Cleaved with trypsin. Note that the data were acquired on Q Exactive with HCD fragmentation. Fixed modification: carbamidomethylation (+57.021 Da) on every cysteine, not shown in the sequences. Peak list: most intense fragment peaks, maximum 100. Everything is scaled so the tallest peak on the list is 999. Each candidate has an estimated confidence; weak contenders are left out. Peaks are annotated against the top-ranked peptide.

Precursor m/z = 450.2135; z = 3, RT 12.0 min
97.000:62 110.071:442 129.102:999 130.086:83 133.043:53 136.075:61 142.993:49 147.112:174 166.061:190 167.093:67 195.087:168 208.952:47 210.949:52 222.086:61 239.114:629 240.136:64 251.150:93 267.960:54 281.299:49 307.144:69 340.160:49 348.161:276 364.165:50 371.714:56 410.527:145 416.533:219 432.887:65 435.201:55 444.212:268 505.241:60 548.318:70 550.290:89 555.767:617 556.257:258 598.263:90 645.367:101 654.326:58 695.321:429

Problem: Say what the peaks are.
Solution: 147.112 (y1 +K) | 307.144 (y2 +C) | 435.201 (y3 +Q) | 598.263 (y4 +Y) | 695.321 (y5 +P) | 348.161 (y5 2+) | 505.241 (y8 2+ +GEK) | 555.767 (y9 2+ +T) | 416.533 (y10 3+ +H) | 239.114 (b2 +TH) | 340.160 (b3 +T) | 654.326 (b6 +GEK) | 129.102 (y1-H2O) | 130.086 (y1-NH3) | 444.212 (precursor-H2O 3+) | 110.071 (immonium H) | 133.043 (immonium C(cam)) | 136.075 (immonium Y)

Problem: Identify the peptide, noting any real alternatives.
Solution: THTGEKPYQCK
Certainty: 99%